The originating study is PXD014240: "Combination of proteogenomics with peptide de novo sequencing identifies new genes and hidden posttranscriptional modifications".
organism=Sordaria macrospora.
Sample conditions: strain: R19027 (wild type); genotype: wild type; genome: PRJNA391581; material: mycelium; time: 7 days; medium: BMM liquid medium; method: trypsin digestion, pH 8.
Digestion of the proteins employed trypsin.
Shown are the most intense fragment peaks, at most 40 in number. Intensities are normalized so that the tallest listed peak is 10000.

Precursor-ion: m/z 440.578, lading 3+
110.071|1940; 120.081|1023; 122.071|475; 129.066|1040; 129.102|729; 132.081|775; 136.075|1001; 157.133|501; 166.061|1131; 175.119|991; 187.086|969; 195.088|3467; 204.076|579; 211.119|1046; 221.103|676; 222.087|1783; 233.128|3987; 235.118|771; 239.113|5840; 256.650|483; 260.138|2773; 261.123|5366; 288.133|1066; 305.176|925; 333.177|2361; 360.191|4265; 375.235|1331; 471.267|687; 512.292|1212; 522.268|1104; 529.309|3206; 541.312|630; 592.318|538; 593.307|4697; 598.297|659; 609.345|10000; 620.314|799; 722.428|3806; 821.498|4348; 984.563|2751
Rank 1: THPYVLPHLSR - almost certain, 99%
Chemical formula: C61H94N18O15 | Calculated mass: 1318.7146 Da | Cleavages seen: 8 of 10 | Protein match: Cytosolic Fe-S cluster assembly factor NAR1 (SMACR_02924, A0A8S9A0D7) | Observed mass: 1318.712 Da | Order not shown by the fragments: T1-H2, L9-S10
Ion assignments:
mz,ion
110.071,Imm-H
136.075,Imm-Y
175.119,y1
211.119,a2
221.103,b2-H2O
233.128,int(PY-CO)
235.118,int(HP)
239.113,b2
256.650,y4++
261.123,int(PY)
305.176,y5++
360.191,int(PYV)
375.235,y3
512.292,y4
541.312,y9++
592.318,y5-NH3
598.297,b5
609.345,y5
722.428,y6
821.498,y7
984.563,y8